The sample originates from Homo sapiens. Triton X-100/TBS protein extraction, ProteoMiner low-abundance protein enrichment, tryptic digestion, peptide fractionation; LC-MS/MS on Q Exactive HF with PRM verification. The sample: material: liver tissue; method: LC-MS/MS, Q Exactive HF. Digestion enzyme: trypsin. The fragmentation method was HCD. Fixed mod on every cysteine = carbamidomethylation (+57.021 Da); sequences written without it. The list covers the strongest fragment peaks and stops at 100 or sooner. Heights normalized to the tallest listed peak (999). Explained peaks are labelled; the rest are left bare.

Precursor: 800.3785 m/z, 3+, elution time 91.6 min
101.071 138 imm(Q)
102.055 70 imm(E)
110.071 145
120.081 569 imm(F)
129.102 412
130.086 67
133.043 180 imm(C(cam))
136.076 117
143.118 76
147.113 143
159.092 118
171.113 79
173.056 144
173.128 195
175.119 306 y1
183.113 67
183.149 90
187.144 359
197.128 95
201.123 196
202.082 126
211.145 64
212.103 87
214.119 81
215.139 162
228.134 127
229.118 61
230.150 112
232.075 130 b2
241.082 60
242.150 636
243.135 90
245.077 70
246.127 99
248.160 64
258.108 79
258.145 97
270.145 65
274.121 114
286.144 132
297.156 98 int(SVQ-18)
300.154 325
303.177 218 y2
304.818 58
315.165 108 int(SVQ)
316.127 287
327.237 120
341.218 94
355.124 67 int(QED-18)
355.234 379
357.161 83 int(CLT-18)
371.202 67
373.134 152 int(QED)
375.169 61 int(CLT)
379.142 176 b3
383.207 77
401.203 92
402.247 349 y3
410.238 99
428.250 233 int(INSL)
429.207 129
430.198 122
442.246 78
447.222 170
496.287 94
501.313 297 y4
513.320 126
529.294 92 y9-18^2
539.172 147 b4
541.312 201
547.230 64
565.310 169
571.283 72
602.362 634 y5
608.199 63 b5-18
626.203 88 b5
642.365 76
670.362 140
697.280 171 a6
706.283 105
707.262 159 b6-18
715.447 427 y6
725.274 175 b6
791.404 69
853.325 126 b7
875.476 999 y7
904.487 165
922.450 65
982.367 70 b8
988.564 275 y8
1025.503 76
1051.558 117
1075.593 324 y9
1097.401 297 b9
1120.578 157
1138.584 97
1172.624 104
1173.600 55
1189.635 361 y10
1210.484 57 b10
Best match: (+43.01)-MGFCSVQEDINSLCLTVVQR - secure
Modifications: carbamylation on the N-terminus; Molecular formula: C99H163N29O34S3; Error: +2.4 ppm; Intensity explained: 47%; Bonds covered: 18 of 19